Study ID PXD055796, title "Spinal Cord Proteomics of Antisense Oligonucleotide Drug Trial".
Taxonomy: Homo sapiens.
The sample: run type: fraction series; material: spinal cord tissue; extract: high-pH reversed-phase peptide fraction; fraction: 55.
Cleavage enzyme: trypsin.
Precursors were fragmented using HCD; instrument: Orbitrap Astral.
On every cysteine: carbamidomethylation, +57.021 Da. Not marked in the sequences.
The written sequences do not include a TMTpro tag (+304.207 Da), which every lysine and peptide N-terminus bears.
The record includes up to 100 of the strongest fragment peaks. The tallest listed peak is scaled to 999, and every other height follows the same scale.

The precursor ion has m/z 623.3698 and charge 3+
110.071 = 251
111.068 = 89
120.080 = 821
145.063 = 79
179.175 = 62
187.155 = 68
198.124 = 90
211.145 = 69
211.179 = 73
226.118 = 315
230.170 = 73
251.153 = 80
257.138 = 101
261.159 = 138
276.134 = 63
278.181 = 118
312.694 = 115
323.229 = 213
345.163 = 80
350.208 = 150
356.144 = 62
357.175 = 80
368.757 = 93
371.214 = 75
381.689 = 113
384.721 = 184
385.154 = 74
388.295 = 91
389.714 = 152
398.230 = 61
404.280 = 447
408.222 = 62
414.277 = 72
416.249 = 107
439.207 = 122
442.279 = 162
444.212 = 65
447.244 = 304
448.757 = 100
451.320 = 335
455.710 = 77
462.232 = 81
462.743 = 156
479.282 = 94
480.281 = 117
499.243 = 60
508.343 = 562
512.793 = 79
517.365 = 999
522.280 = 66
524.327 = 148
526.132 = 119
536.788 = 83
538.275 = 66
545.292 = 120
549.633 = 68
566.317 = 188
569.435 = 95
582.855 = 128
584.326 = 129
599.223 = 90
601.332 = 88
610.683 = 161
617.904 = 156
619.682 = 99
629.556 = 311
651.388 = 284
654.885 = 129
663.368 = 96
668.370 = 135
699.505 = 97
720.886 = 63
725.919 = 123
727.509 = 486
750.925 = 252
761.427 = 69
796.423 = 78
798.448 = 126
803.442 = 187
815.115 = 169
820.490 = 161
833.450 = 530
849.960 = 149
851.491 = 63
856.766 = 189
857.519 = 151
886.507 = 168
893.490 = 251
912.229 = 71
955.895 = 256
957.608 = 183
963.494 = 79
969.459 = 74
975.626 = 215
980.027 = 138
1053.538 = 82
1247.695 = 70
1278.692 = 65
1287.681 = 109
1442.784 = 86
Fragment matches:
mz,ion
120.080,imm(F)
404.280,b1
447.244,y5++
451.320,y1
508.343,y2
517.365,b2
668.370,y3
699.505,a4
727.509,b4
796.423,y4
893.490,y5
957.608,b6-H2O
975.626,b6
Rank 1: VIPLFTPQCGK [99%]
Chemical formula: C74[13C]14H144N16[15N]4O21S | Precursor error: -0.6 ppm | Cleavages seen: 8 of 10 | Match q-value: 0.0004 | Observed mass: 1867.088 Da | Order taken from the database: P3-L4, F5-T6